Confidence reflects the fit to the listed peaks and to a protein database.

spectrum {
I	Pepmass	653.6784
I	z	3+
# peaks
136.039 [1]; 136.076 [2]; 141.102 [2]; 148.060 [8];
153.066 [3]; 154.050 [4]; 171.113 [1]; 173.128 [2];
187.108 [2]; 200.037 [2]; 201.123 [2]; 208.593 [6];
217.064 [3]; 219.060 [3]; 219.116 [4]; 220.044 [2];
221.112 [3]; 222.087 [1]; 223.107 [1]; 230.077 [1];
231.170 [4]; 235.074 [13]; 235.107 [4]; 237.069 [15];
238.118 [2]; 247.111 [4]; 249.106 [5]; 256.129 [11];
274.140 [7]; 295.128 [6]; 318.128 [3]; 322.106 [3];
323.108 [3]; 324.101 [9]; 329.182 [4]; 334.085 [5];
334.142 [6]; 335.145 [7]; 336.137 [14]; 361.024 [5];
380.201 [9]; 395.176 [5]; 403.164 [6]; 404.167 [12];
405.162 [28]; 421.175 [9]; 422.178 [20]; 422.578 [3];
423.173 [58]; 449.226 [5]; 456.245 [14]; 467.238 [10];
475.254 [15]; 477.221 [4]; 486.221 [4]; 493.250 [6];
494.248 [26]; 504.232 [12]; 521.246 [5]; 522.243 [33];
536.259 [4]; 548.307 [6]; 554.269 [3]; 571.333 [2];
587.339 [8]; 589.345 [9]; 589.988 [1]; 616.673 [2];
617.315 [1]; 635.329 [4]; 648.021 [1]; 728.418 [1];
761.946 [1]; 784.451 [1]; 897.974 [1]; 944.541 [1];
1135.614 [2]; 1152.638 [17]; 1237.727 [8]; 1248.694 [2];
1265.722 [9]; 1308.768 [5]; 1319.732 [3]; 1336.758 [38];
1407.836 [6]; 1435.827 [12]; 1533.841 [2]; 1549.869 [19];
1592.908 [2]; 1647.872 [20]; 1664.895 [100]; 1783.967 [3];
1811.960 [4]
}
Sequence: KGLFRRGEAHLAVNDFE (confidence 0.99)
Theoretical neutral mass: 1958.0122 Da
Precursor mass error: +0.6 ppm
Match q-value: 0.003
Taxon: Homo sapiens
Order taken from the database: K1-E8, A9-H10
Marked peaks:
y(1)	148.060
y(2)	295.128
b(8)	944.541
b(10)	1152.638
b(11)	1265.722
b(12)	1336.758
b(13)	1435.827
b(14)	1549.869
b(15)	1664.895
b(16)	1811.960
b(3)-H2O^2+	141.102
b(10)-NH3	1135.614
b(11)-NH3	1248.694
b(12)-NH3	1319.732
b(15)-NH3	1647.872
b(16)-NH3^2+	897.974
a(11)	1237.727
a(12)	1308.768
a(13)	1407.836
a(16)	1783.967

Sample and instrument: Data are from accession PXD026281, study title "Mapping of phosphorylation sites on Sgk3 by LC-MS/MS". Sampled organism(s): Homo sapiens. Conditions of this sample: strain: HEK 293T cells (expression host); material: purified recombinant Sgk3 protein; extract: GluC digest. Protease for the digest: Glu-C. The peptides were measured on Q Exactive. Fragment m/z values are singly charged equivalents where a charge could be assigned, and as recorded otherwise.